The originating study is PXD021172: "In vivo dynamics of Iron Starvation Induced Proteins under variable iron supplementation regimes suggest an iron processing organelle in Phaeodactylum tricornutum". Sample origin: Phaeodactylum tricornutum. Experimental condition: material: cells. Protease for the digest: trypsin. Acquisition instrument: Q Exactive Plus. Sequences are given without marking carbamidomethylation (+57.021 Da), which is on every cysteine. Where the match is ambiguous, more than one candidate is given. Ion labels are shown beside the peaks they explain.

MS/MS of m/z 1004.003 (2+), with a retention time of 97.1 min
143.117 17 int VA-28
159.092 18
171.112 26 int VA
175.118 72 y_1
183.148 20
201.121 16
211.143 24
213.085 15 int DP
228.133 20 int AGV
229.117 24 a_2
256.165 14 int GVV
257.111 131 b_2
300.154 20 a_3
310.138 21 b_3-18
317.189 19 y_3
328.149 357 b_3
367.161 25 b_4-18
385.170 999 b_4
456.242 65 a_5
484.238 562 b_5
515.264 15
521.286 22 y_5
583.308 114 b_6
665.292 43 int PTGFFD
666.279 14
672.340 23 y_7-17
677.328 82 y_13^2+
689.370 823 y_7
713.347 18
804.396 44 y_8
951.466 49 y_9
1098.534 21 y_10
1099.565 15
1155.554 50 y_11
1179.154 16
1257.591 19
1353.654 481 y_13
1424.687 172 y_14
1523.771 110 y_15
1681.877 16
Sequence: (+27.99)-DLAGVVAPTGFFDPAGFAAR (good, 90%)
Modified residues: formylation on the N-terminus
Calculated monoisotopic mass: 2005.9898 Da
Bond coverage: 14 of 19
Protein match: Protein fucoxanthin chlorophyll a/c protein (Lhcx2, B7FR60)
Observed mass: 2005.991 Da